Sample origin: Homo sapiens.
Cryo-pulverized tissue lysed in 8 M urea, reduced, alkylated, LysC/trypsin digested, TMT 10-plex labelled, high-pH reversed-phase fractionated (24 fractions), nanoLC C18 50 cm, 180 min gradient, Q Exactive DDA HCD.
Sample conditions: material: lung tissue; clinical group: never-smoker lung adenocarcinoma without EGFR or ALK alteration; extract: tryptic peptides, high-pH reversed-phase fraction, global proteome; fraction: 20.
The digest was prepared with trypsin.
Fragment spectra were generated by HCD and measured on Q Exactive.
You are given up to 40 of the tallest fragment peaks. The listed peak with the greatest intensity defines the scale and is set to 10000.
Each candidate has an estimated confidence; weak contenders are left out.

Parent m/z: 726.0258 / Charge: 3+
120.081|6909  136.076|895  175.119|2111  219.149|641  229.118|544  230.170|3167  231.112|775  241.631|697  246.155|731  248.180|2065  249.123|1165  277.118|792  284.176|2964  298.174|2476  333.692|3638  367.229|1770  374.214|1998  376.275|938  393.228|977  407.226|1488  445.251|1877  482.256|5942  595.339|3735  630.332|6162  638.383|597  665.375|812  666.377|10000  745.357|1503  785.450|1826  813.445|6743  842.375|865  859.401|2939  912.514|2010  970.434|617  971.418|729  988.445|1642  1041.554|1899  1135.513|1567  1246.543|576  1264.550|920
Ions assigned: 120.081 -> imm F | 175.119 -> y1 | 229.118 -> internal-DI | 230.170 -> intact tag | 241.631 -> b2^2 | 246.155 -> y2 | 249.123 -> internal-EF-CO | 277.118 -> internal-EF | 298.174 -> b3^2 | 333.692 -> b4^2 | 367.229 -> b1 | 374.214 -> y4 | 407.226 -> b5^2 | 445.251 -> y5 | 482.256 -> b2 | 595.339 -> b3 | 630.332 -> y7 | 638.383 -> a4 | 666.377 -> b4 | 745.357 -> y8 | 785.450 -> a5 | 813.445 -> b5 | 842.375 -> y9-NH3 | 859.401 -> y9 | 912.514 -> b6 | 970.434 -> y10-H2O | 971.418 -> y10-NH3 | 988.445 -> y10 | 1041.554 -> b7 | 1135.513 -> y11 | 1246.543 -> y12-H2O | 1264.550 -> y12
Candidate peptides:
- (+229.16)-HDIAFVEFENDGQAGAAR - near certain, 99%
Elemental formula: C92[13C]4H143N26[15N]O31; Calculated mass: 2175.0548 Da; Mass error: +0.4 ppm; Bonds covered: 15 of 17; Order not shown by the fragments: G12-Q13, G15-A16